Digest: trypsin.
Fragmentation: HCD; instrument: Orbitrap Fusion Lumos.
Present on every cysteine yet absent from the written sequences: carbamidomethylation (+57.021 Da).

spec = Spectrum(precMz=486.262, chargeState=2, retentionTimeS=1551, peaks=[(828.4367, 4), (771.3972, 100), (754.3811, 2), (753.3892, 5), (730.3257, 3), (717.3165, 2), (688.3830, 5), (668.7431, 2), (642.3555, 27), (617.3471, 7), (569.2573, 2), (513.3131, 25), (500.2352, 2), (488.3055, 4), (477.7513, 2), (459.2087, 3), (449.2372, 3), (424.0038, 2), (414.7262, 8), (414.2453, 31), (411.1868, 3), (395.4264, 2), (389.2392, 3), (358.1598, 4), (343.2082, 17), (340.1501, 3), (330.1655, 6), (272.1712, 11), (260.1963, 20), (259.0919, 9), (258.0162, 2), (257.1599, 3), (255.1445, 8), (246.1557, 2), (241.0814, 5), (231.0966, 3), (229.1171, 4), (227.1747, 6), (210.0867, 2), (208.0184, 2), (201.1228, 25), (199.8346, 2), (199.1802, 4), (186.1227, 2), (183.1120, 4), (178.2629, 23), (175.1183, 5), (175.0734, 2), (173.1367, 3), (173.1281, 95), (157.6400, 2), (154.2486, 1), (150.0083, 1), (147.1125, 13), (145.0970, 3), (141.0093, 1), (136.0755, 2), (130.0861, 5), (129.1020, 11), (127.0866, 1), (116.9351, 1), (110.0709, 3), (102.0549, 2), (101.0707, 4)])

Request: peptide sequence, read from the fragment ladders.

Taking the precursor at m/z 486.262 with its charge of 2+, we get a neutral mass of 970.509 Da.

y series read C-terminus first; origin at water plus a proton (19.018):
y1 175.1183: +156.1005 = R
y2 272.1712: +97.0529 = P
y3 343.2082: +71.0370 = A
y4 414.2453: +71.0371 = A
y5 513.3131: +99.0678 = V
y6 642.3555: +129.0424 = E
y7 771.3972: +129.0417 = E
Interval from the last y ion to the full peptide (MH+): 200.12 = possibly L/I + S, or T + V (order not shown)

From the N-terminus, the b series, with one proton (1.007) as its origin:
b2 201.1228: +200.1155 = possibly L/I + S, or T + V (order not shown)
b3 330.1655: +129.0427 = E
b4 459.2087: +129.0432 = E

From these steps alone: [200.1155]EEVAAPR.

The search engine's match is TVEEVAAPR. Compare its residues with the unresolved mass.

TV weighs 200.116, for the gap of 200.1155.
The whole peptide comes to 970.508 Da, against 970.509 measured.

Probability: 99%
Fragment matches:
102.0549 → Imm-E
173.1281 → a2
175.1183 → y1
183.1120 → b2-H2O
201.1228 → b2
229.1171 → VE internal
231.0966 → EE-CO internal
241.0814 → EE-H2O internal
255.1445 → y2-NH3
257.1599 → y5²⁺
259.0919 → EE internal
272.1712 → y2
330.1655 → b3
340.1501 → VEE-H2O internal
343.2082 → y3
358.1598 → VEE internal
414.2453 → y4
459.2087 → b4
477.7513 → prec-NH3²⁺
513.3131 → y5
642.3555 → y6
753.3892 → y7-H2O
771.3972 → y7